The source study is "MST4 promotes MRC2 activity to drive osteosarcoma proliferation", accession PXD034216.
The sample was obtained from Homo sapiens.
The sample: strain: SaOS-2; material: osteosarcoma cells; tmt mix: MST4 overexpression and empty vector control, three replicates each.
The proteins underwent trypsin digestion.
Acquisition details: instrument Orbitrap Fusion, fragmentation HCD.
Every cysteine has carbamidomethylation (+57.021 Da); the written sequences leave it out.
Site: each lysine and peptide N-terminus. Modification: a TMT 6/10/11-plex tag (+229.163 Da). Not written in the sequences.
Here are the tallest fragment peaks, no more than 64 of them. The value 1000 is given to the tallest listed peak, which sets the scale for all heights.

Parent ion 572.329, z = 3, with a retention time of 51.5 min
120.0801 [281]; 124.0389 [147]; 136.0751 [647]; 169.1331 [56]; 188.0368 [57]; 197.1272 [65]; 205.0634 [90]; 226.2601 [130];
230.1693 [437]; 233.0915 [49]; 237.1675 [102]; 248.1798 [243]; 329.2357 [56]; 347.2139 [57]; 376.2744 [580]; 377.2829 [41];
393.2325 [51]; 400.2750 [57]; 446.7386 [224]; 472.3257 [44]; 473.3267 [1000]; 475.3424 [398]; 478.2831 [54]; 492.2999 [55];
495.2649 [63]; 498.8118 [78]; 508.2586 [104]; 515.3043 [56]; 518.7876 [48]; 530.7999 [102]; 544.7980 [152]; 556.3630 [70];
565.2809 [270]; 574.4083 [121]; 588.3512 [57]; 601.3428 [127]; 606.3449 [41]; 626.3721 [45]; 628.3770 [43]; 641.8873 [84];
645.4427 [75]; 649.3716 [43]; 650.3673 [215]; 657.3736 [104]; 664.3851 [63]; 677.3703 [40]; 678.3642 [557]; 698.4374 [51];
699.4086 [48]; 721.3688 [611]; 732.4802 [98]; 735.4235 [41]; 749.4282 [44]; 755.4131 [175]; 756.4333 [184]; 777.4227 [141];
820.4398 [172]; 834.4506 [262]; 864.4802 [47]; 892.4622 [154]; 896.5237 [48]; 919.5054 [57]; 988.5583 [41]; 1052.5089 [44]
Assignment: FTQDVYSAVVK
Confidence in the match: 0.99
Alternative assignments: none
Chemical formula: C74[13C]8H129N15[15N]2O22 | Share of listed intensity explained: 37% | Cleavages seen: 9 of 10 | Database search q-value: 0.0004 | Source protein: Protocadherin Fat 1 (FAT1, Q14517) | Residues: 1979-1989 | Organism: Homo sapiens | Precursor neutral mass: 1713.965 Da
Peak identities: immonium F (120.08), immonium Y (136.08), tag ion (230.17), y1 (376.27), y2 (475.34), b2 (478.28), y3 (574.41), b3 (606.34), y4 (645.44), b4 (721.37), y5 (732.48), b5 (820.44), b7-H2O (1052.51)